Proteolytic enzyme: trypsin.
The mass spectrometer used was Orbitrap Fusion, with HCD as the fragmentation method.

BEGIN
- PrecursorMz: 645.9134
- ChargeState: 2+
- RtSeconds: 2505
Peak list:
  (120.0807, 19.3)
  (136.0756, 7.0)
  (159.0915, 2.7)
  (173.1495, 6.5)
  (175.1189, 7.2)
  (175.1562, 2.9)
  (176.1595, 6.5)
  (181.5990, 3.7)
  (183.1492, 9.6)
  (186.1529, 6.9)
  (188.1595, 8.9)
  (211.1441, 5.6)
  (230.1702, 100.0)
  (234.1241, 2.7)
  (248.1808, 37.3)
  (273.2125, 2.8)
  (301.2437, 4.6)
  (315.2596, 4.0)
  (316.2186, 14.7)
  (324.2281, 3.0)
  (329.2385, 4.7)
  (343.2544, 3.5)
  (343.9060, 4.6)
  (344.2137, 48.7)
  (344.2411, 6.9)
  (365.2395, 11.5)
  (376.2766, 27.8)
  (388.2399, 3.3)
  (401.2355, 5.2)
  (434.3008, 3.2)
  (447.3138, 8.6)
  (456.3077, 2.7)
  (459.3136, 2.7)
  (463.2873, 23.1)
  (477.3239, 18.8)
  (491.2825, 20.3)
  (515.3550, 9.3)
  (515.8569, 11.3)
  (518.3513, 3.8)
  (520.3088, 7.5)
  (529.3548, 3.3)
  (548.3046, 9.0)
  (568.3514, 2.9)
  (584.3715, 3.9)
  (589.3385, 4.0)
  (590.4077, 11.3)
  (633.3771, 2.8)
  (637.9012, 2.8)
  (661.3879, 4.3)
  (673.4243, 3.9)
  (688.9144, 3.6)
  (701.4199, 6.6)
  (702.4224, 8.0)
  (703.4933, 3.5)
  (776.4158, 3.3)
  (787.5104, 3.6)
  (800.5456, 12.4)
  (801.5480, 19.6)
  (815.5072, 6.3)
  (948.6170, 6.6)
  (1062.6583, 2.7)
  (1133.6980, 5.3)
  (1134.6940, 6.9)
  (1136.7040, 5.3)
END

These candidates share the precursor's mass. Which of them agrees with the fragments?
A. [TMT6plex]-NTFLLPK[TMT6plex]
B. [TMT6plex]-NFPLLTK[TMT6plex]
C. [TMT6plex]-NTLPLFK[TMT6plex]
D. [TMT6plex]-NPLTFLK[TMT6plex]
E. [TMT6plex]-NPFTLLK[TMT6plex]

B.

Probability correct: 0.99
Peak annotations: Imm-F (120.08), tag ion (230.17), a1+ (316.22), PLL internal (324.23), b1+ (344.21), y1+ (376.28), y2-H2O+ (459.31), a2+ (463.29), y2+ (477.32), b2+ (491.28), y3+ (590.41), a4+ (673.42), b4+ (701.42), y4+ (703.49), y5+ (800.55)